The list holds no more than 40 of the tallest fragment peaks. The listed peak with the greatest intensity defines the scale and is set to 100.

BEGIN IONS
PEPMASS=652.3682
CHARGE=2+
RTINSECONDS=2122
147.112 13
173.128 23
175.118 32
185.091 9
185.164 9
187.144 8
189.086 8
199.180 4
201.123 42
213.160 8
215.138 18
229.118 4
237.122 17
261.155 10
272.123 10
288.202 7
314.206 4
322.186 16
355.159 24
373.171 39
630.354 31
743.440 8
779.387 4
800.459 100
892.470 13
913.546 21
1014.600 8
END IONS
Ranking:
#1 STTTIGLVQ[+0.9840]GLGR - probable
Chemical formula: C55H98N16O20 | Monoisotopic mass: 1302.7143 Da | Share of listed intensity explained: 71% | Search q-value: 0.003 | Stretches of unproven order: S1-T2, V8-G12
Peak labels:
175.118 y1
185.164 internal LV-CO
187.144 internal TI-CO
189.086 b2
201.123 internal VQ[+0.9840]-CO
213.160 internal LV
215.138 internal TI
229.118 internal VQ[+0.9840]
272.123 b3-H2O
373.171 b4-H2O
630.354 y6
743.440 y7
800.459 y8
913.546 y9
1014.600 y10

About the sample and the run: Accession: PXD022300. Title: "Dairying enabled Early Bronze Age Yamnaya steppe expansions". Cleaved with trypsin. Data acquired on Q Exactive HF.